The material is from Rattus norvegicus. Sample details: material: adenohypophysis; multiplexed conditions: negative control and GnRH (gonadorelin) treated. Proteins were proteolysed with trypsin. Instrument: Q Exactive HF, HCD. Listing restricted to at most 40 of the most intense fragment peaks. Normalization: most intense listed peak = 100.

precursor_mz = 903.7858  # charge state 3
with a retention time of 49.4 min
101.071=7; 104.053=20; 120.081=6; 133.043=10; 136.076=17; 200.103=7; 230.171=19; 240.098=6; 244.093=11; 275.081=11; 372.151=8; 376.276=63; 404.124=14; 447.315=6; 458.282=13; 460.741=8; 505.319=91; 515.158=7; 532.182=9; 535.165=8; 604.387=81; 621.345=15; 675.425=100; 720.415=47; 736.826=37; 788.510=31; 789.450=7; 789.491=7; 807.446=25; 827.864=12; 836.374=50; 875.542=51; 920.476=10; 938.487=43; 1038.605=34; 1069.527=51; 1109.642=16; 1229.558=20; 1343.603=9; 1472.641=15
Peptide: (+229.16)-LDYVSMMC(+57.02)NEQAYSLAVEK(+229.16)
How sure: firm, 99%
Modified residues: a TMT 6/10/11-plex tag on the N-terminus, carbamidomethylation on C8 and a TMT 6/10/11-plex tag on K19; Chemical formula: C112[13C]8H191N25[15N]2O37S3; Explained intensity: 86%; Bonds covered: 17 of 18; Observed mass: 2708.336 Da
Marked peaks: immonium Q at 101.071, immonium M at 104.053, immonium C(cam) at 133.043, immonium Y at 136.076, internal QA at 200.103, intact tag at 230.171, internal NE at 244.093, internal C(+57.02)N at 275.081, internal NEQ at 372.151, y1 at 376.276, internal C(+57.02)NE at 404.124, b2 at 458.282, y2 at 505.319, internal C(+57.02)NEQ at 532.182, internal MC(+57.02)NE at 535.165, y3 at 604.387, b3 at 621.345, y4 at 675.425, b4 at 720.415, y5 at 788.510, b5 at 807.446, y6 at 875.542, b6-H2O at 920.476, b6 at 938.487, y7 at 1038.605, b7 at 1069.527, y8 at 1109.642, b8 at 1229.558, b9 at 1343.603, b10 at 1472.641